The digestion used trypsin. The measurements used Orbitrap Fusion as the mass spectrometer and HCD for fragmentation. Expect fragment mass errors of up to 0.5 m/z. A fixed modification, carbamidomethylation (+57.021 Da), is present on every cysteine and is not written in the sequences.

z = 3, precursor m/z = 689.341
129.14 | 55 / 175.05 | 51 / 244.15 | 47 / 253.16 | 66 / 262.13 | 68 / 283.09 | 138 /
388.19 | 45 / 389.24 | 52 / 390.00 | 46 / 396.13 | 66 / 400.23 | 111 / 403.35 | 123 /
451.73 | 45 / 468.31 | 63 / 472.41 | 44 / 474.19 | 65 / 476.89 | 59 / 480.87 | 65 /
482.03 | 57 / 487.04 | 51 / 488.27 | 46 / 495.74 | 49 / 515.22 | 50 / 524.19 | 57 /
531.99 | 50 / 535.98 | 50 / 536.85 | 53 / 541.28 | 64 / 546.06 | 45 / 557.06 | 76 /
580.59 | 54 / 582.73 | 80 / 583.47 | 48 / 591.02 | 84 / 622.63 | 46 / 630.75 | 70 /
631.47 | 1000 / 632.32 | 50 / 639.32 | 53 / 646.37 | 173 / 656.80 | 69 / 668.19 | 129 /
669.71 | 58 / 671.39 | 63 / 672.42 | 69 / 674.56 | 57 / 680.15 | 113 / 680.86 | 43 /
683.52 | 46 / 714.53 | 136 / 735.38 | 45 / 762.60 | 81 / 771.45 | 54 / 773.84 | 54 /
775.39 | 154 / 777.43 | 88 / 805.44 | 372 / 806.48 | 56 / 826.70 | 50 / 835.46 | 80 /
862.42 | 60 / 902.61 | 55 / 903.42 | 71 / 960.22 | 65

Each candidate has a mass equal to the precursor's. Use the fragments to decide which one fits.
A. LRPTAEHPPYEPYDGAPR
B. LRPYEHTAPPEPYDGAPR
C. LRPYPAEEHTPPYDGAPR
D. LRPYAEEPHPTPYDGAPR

LRPTAEHPPYEPYDGAPR (A).

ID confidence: very high
Peak identities:
y1: 175.05
b2-17: 253.16
y4: 400.23
b7^2: 403.35
b4: 468.31
y5: 515.22
y10^2: 582.73
y11^2: 631.47
b11^2: 646.37
b6: 668.19
y7: 775.39
a7: 777.43
b7: 805.44
b7 M+1: 806.48
b15^2: 862.42
b8: 902.61